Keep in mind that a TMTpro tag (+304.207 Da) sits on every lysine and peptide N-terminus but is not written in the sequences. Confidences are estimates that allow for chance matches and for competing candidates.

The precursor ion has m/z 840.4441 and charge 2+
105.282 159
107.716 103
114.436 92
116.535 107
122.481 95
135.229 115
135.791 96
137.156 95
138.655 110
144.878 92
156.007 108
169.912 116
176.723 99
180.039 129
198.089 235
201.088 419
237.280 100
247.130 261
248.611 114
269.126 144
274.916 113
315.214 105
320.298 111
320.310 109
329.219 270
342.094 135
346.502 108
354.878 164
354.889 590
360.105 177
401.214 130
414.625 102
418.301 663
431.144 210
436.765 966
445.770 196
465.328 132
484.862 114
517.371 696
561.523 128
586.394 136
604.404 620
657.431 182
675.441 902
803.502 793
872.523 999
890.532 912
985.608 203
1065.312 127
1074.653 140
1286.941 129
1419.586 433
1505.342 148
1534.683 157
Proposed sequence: IVSAQSLAEDDVE
Confidence: 0.99
Modified residues: only the fixed ones
Theoretical neutral mass: 1678.8586 Da
Bond coverage: 8 of 12
From protein: Mitochondrial import receptor subunit TOM20 homolog (Tomm20, Q9DCC8)
Residues: 133-145
Annotation:
internal-AE	201.088
y2	247.130
internal-EDD-H2O	342.094
internal-EDD	360.105
b1	418.301
internal-AEDD	431.144
b2	517.371
b3-H2O	586.394
b3	604.404
b4-H2O	657.431
b4	675.441
b5	803.502
b6-H2O	872.523
b6	890.532
b7-H2O	985.608
b8	1074.653

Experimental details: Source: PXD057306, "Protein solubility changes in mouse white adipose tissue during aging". The material is from Mus musculus. Recorded for this sample: run type: fraction series; material: white adipose tissue; fraction: basic pH reverse phase fraction 19. The digesting enzyme was trypsin. For these measurements the instrument was Q Exactive HF and fragmentation was done by HCD.